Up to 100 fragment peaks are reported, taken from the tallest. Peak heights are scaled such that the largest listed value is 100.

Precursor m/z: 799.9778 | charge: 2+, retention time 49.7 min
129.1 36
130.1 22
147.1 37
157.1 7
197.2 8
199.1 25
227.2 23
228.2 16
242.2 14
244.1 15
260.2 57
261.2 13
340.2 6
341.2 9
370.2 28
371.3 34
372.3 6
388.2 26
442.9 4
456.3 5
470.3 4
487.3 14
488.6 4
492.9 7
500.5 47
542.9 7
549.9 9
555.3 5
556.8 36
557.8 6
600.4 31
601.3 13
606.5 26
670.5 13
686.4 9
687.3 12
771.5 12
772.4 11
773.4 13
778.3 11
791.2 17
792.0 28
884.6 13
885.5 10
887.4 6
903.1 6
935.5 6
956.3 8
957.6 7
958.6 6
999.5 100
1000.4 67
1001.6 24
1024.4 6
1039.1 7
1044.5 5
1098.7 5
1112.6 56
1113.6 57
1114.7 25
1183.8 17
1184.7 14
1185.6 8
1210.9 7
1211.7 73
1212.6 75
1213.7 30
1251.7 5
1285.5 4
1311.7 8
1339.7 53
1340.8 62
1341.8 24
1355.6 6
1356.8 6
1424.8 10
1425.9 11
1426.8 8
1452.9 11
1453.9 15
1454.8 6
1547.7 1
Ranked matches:
#1 IIATRSEIDLVQIK: near certain, 99%
PTMs: none; Theoretical neutral mass: 1597.9403 Da; Error: +0.5 ppm; Share of listed intensity explained: 59%; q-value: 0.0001; From protein: Annexin (anxa7.S, A0AA97PYN2); Neutral mass: 1597.941 Da; Order not shown by the fragments: A3-R5
Peaks accounted for: y1-H2O at 129.1, y1 at 147.1, a2 at 199.1, b2 at 227.2, y2-H2O at 242.2, y2 at 260.2, y3-H2O at 370.2, a4 at 371.3, y3 at 388.2, b8 2+ at 442.9, y4-NH3 at 470.3, y4 at 487.3, b9 2+ at 500.5, b5 at 555.3, b10 2+ at 556.8, y5 at 600.4, y5 iso1 at 601.3, b11 2+ at 606.5, b12 2+ at 670.5, b7 at 771.5, parent-H2O 2+ at 791.2, parent-NH3 2+ at 792.0, b8 at 884.6, y8 at 957.6, b9 at 999.5, b9 iso1 at 1000.4, y9 at 1044.5, b10 at 1112.6, b11 at 1211.7, a12 at 1311.7, b12 at 1339.7, y12-NH3 at 1355.6, y12-NH3 iso1 at 1356.8, a13 at 1424.8, b13 at 1452.9

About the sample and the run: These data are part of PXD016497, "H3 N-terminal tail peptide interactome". organism=Xenopus laevis. The sample: material: egg extract; extract: biotinylated H3.3 N-terminal tail peptide pull-down, streptavidin beads. The protein sample was treated with trypsin for digestion. These are HCD spectra acquired on Orbitrap Fusion. The fragment scans are low resolution (about ±0.5 m/z).